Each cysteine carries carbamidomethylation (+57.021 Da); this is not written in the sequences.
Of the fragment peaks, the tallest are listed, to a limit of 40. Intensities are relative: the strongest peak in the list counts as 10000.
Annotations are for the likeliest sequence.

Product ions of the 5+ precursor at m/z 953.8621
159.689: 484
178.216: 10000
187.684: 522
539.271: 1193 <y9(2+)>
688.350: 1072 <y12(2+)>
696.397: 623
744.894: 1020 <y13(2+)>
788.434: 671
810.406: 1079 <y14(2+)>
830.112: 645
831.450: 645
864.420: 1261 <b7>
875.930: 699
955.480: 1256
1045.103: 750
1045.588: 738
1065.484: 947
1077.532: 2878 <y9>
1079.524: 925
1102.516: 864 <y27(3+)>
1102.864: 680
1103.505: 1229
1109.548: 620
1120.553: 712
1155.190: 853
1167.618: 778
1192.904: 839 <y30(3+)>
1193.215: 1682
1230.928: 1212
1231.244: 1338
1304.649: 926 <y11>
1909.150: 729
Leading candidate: SK(gg)TYGNVLVLDGVIQCTERDEFSYQEMIANLPLCSHPNPR [0.60]
Precursor neutral mass: 4764.274 Da

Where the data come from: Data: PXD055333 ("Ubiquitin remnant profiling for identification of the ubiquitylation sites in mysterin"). The sample derives from Homo sapiens. The study maps ubiquitylation sites in the ubiquitin ligase mysterin by ubiquitin remnant (K-ε-GG) profiling. HEK293T cells transiently expressed FLAG-tagged wild-type mysterin or its RING finger, RZ finger, ATPase, or combined mutants, or an empty mock control, each in duplicate. The sample: strain: HEK293T; material: cells; genotype: mysterin RING finger mutant (H4014N) overexpression; extract: K-ε-GG ubiquitin remnant peptide enrichment. The proteins had been digested by trypsin. Mass spectrometer: Orbitrap Fusion Lumos. Fragmentation method: HCD.